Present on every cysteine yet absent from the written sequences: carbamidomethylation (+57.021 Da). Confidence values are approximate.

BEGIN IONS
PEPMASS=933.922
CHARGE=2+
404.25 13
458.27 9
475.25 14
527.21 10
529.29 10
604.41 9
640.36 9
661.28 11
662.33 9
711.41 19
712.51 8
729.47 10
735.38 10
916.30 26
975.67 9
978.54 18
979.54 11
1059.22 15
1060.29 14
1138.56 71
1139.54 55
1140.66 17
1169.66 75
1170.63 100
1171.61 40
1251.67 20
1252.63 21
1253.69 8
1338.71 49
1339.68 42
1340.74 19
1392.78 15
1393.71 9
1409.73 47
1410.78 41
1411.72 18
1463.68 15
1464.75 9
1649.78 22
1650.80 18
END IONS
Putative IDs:
#1 GSEAIASLCDQMEAWAK | confident
Modified residues: only the fixed ones
Molecular formula: C78H123N21O28S2
Calculated mass: 1865.8288 Da
Intensity explained: 57%
Backbone bonds with an ion: 10 of 16
Precursor neutral mass: 1865.829 Da
Order not fixed by the main ion series: G1-I5, D10-Q11, A16-K17
Matched peaks: 404.25 y(3); 458.27 b(5); 475.25 y(4); 529.29 b(6); 604.41 y(5); 711.41 b(8)-H2O; 712.51 b(8)-H2O M+1; 729.47 b(8); 735.38 y(6); 978.54 y(8); 979.54 y(8) M+1; 1138.56 y(9); 1139.54 y(9) M+1; 1251.67 y(10); 1338.71 y(11); 1339.68 y(11) M+1; 1392.78 b(13) or y(12)-NH3; 1409.73 y(12); 1410.78 y(12) M+1; 1463.68 b(14); 1464.75 b(14) M+1; 1649.78 b(15); 1650.80 b(15) M+1

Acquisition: Sample organism: Chlamydomonas reinhardtii. Recorded for this sample: run type: fraction series; strain: UTEX 2337 (cell wall-less); material: whole cells; extract: nuclear extract (CelLytic PN kit); method: size exclusion fractionation (BioSep-SEC-s4000), Orbitrap Fusion; fraction: 27. Enzyme used for proteolysis: trypsin. Fragment masses are of low resolution, good to about 0.5 m/z.